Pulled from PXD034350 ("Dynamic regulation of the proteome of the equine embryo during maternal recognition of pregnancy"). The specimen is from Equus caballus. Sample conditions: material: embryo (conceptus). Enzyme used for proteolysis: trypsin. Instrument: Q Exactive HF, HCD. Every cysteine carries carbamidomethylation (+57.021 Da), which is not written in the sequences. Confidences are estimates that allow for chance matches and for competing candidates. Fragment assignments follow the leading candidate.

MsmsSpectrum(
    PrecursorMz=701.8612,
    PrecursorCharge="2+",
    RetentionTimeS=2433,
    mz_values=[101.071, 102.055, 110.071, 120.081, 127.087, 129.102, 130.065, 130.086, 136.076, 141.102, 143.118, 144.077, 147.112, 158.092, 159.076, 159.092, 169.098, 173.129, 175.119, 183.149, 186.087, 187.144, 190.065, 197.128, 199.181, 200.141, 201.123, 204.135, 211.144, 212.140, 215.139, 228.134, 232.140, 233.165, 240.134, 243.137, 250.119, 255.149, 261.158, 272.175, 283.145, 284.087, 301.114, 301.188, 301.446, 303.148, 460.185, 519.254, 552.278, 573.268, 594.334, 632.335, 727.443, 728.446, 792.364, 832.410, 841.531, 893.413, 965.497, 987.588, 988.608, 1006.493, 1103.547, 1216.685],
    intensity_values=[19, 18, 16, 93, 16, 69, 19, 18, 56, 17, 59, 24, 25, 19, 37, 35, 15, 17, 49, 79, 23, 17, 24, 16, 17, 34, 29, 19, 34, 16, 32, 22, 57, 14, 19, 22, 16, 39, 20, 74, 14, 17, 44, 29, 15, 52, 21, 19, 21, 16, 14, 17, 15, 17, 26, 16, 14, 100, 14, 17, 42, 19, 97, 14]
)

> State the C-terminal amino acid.
R = arginine.

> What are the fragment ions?
y1	175.119
y2	232.140
y5	519.254
y6	632.335
y7	792.364
y8	893.413
y9	1006.493
y10	1103.547
y10++	552.278
y1-NH3	158.092
a2	272.175
imm W	159.092

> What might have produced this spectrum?
1) WLPITCLTADGR [99%]

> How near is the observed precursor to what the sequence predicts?
Calculated m/z 701.8610 implies an error of +0.3 ppm.